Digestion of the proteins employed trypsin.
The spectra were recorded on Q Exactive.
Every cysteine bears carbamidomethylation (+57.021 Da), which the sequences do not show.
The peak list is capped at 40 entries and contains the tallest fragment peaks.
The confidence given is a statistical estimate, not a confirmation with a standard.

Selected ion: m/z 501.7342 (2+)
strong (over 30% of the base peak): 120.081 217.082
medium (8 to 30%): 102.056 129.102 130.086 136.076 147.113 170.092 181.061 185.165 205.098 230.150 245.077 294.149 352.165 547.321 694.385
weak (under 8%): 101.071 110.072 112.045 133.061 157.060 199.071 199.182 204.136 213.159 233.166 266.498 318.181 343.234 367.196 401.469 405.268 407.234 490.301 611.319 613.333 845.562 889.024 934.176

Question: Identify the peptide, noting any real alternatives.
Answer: DEFGFLM[Oxidation]K, probability 0.99

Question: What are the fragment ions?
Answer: [(147.113, "y1"), (294.149, "y2"), (407.234, "y3"), (611.319, "y5"), (245.077, "b2"), (129.102, "y1-H2O"), (130.086, "y1-NH3"), (230.150, "y2-CH4SO"), (343.234, "y3-CH4SO"), (490.301, "y4-CH4SO"), (547.321, "y5-CH4SO"), (217.082, "a2"), (205.098, "internal FG"), (318.181, "internal GFL"), (352.165, "internal FGF"), (102.056, "imm E"), (120.081, "imm F")]

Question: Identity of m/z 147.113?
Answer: The peak at m/z 147.113 comes from y1, that is, the last residue (K), charge 1+.